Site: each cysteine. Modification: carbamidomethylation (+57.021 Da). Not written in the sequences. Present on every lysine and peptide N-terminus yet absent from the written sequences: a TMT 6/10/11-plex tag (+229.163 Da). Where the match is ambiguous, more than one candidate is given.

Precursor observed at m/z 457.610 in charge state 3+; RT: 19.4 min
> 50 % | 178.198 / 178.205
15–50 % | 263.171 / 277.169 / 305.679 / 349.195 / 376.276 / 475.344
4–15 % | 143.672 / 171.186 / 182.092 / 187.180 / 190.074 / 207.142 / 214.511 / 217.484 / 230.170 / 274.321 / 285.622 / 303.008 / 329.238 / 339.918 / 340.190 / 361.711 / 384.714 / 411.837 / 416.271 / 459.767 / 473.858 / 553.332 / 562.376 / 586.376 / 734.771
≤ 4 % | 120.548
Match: VSHGSAQVK
Certainty: confident, 99%
Molecular formula: C54[13C]8H105N15[15N]2O17
Theoretical neutral mass: 1369.8083 Da
Explained intensity: 42%
Bonds covered: 8 of 8
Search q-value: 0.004
Neutral mass: 1369.808 Da
Stretches of unproven order: none
Peak annotations: y1 (376.276), y2 (475.344), b1 (329.238), b2 (416.271), b3 (553.332), b3++ (277.169), b4++ (305.679), b5++ (349.195), b6++ (384.714), y3-NH3 (586.376), b5-H2O++ (340.190), tag ion (230.170)

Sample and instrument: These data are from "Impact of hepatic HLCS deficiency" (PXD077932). The sample was obtained from Mus musculus. Sample conditions: run type: fraction series; material: liver; genotype: Hlcs floxed; time: 24 h fasted; tmt mix: eGFP-injected control and iCre-injected Hlcs liver knockout; fraction: 3. Digestion of the proteins employed trypsin. Measured on Orbitrap Fusion Lumos (HCD).